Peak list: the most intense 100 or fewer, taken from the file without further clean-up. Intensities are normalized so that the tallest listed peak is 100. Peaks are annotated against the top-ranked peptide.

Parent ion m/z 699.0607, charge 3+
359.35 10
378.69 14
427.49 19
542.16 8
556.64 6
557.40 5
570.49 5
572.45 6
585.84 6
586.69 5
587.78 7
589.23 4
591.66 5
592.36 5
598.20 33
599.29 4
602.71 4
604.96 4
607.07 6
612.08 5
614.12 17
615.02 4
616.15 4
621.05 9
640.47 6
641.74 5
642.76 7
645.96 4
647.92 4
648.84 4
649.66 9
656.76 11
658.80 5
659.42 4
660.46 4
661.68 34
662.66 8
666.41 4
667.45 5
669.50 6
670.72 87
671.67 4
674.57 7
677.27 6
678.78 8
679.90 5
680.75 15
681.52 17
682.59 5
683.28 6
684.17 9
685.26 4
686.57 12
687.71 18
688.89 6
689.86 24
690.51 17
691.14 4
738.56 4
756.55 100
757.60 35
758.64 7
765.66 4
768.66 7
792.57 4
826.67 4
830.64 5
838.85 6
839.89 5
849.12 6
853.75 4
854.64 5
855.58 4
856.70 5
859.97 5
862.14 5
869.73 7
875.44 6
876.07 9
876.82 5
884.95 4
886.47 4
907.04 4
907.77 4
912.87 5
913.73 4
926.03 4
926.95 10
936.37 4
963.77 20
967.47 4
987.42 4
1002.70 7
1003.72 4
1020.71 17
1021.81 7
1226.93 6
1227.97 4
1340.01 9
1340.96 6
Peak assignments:
  378.69 y(7)^2
  614.12 b(11)^2
  621.05 y(11)^2
  659.42 y(6)
  661.68 b(12)-18^2
  669.50 b(6)
  670.72 b(12)^2
  756.55 y(7)
  757.60 y(7) iso1
  926.95 b(17)^2
  1340.01 b(12)
  1340.96 b(12) iso1
Interpretation: KVTVQLVSEELLPGTQEPK - 0.99
Formula: C93H159N23O31
Precursor error: +1.4 ppm
Intensity explained: 35%
Backbone bonds with an ion: 6 of 18
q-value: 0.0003
Source protein: Lipoxygenase (SELMODRAFT_441081, D8RHQ8)
Position in protein: 106-124
Residues whose order the peaks leave open: K1-L6, V7-S8, E9-L11, G14-E17, P18-K19

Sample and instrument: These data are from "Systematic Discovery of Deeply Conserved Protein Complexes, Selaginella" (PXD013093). The sample analysed here came from Selaginella moellendorffii. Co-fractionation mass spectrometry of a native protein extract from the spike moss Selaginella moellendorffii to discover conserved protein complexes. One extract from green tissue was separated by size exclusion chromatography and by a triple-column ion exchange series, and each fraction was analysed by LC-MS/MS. Experimental condition: run type: fraction series; material: green tissue; extract: native protein extract, size exclusion chromatography; fraction: SEC fraction 06. The digestion used trypsin. Recorded on Orbitrap Fusion Lumos. Fragments were measured at unit resolution, so match them within 0.5 m/z.